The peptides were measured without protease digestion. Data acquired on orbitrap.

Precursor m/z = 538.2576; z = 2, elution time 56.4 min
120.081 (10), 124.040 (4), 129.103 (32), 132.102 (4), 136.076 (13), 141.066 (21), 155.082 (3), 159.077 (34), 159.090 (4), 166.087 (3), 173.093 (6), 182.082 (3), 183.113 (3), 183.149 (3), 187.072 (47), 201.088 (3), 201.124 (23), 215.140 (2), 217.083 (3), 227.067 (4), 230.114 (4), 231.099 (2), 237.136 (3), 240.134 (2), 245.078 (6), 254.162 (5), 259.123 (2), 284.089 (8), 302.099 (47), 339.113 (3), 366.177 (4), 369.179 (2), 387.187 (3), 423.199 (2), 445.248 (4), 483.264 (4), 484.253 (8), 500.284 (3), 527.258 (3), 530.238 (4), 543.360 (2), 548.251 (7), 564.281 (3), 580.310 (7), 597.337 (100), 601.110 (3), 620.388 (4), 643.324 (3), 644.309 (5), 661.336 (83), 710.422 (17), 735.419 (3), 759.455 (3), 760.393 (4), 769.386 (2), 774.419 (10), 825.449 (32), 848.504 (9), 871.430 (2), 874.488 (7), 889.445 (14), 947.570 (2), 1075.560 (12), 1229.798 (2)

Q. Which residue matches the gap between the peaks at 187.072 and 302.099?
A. A residue mass of 115.027, that of aspartate (D), matches the observed gap of 115.027.

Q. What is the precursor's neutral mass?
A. 1074.501 Da, where the mass equals 2 times (m/z − 1.00728).

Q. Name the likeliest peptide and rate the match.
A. GEDIPREM(ox)L
ID confidence: 99%
Next best: -

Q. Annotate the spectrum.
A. 132.102: y1 | 564.281: y4 | 661.336: y5 | 774.419: y6 | 889.445: y7 | 187.072: b2 | 302.099: b3 | 215.140: y2-64 | 500.284: y4-64 | 597.337: y5-64 | 643.324: y5-18 | 644.309: y5-17 | 710.422: y6-64 | 825.449: y7-64 | 871.430: y7-18 | 284.089: b3-18 | 159.077: a2 | 530.238: internal PREM(ox)